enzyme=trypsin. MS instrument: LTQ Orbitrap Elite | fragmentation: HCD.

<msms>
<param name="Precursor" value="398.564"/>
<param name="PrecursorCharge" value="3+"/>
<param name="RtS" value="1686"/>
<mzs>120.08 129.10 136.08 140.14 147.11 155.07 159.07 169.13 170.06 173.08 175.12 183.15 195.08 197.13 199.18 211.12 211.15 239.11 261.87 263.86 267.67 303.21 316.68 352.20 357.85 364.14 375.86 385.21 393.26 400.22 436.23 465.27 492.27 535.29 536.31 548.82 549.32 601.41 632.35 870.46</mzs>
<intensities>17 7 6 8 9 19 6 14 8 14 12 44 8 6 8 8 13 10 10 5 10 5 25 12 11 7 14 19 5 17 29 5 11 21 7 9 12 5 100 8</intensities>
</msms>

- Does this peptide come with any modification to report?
  The answer is no.

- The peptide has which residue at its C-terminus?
  R (arginine).

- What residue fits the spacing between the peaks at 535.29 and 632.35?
  They sit 97.06 apart, and that matches proline (P) (residue mass 97.05).

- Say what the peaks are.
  {"175.12": "y1 +R", "436.23": "y3 +FN", "535.29": "y4 +V", "632.35": "y5 +P", "316.68": "y5++", "385.21": "y6++ +H", "870.46": "y7 +T", "492.27": "y8++ +L", "548.82": "y9++ +I", "211.15": "b2 +PI", "183.15": "a2", "169.13": "internal-PV-CO", "197.13": "internal-PV", "211.12": "internal-TH-CO", "239.11": "internal-TH", "352.20": "internal-LTH", "120.08": "immonium F"}

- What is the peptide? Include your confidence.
  1. PILTHPVFNR: 99%

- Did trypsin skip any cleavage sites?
  Missed sites: 0.

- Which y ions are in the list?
  y1, y3, y4, y5, y6, y7, y8 and y9.

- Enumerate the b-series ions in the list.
  b2.

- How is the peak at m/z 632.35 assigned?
  The signal at m/z 632.35 corresponds to y5, namely the last 5 residues (PVFNR), charge 1+.